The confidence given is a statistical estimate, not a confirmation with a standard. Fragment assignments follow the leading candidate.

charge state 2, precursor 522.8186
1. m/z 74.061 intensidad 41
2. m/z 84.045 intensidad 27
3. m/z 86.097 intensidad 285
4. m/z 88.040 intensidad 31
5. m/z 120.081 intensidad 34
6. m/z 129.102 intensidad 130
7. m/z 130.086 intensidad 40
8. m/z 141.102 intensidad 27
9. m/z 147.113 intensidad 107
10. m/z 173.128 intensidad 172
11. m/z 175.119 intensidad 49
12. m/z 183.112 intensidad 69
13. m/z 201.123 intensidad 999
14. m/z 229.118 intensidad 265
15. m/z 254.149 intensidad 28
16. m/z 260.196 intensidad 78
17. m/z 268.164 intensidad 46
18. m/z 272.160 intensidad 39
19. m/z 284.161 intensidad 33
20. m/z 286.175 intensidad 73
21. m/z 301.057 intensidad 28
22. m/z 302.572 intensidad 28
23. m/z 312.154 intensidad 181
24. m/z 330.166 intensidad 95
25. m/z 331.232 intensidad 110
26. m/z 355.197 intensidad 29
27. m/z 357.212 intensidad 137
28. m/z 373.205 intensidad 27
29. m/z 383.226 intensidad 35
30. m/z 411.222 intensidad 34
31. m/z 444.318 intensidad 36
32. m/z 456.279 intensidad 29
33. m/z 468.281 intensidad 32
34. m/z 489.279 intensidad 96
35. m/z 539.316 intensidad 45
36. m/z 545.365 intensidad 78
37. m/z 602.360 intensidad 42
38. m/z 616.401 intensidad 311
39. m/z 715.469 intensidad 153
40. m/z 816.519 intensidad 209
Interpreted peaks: 74.061 imm. T; 86.097 imm. L/I; 88.040 a1; 129.102 y1-H2O; 130.086 y1-NH3; 147.113 y1; 201.123 a2; 229.118 b2; 254.149 int TVA-H2O; 260.196 y2; 268.164 int ATI-H2O; 272.160 int TVA; 286.175 int ATI; 312.154 b3-H2O; 330.166 b3; 331.232 y3; 357.212 int ATIA; 373.205 int TVAT; 411.222 b4-H2O; 444.318 y4; 545.365 y5; 616.401 y6; 715.469 y7; 816.519 y8
What it could be:
  DLTVATIALK: 0.99
Calculated monoisotopic mass: 1043.6227 Da
Precursor mass error: -0.0 ppm
Share of listed intensity explained: 82%
Bond coverage: 8 of 9
Protein match: MGS-like domain-containing protein (ASPBRDRAFT_44222, A0A1L9UI06)
Measured neutral mass: 1043.623 Da

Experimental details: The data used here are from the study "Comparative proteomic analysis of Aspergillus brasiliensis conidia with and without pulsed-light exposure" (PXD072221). The sample derives from Aspergillus brasiliensis CBS 101740. Sample conditions: strain: CBS 101740; material: conidia; treatment: pulsed light; dose: 1.24 J/cm2. Peptides were generated by digestion with trypsin. Acquired on Q Exactive HF.